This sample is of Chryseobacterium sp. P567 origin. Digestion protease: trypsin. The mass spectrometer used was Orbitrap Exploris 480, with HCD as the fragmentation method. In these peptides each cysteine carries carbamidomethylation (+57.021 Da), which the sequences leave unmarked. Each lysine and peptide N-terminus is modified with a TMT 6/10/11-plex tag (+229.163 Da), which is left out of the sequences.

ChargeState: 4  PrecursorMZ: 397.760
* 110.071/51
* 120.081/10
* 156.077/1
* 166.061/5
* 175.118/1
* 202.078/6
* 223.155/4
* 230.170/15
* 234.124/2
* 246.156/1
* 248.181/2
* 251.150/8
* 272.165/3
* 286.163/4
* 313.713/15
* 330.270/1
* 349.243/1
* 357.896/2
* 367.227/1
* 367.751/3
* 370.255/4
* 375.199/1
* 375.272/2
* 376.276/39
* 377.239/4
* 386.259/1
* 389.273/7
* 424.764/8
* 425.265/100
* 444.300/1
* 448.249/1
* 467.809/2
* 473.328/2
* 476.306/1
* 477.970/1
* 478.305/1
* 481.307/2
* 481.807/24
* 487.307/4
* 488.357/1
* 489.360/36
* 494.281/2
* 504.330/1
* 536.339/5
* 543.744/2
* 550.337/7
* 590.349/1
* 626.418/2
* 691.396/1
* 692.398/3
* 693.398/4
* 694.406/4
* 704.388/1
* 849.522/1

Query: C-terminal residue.
Lysine, i.e. K.

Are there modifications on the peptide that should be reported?
Negative.

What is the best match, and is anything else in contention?
- FKDIHLK, 99%

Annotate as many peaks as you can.
376.28,y1+
489.36,y2+
626.42,y3+
313.71,y3++
370.26,y4++
377.24,b1+
367.75,b2++
849.52,b3+
425.27,b3++
481.81,b4++
550.34,b5++
367.23,b5+++
349.24,a1+
223.16,int IH-CO
251.15,int IH
110.07,immonium H
120.08,immonium F
230.17,cleaved tag

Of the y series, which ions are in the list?
y1, y2, y3 and y4.

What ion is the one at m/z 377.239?
What appears at m/z 377.239 is b1+, namely the first residue (F), charge 1+.

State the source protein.
Xaa-Pro aminopeptidase (EG352_03690, A0AAD0YQE6, Chryseobacterium indologenes), residues 297 to 303; it is shared, with other genes numbering 2.

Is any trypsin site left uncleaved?
1 missed, following K2.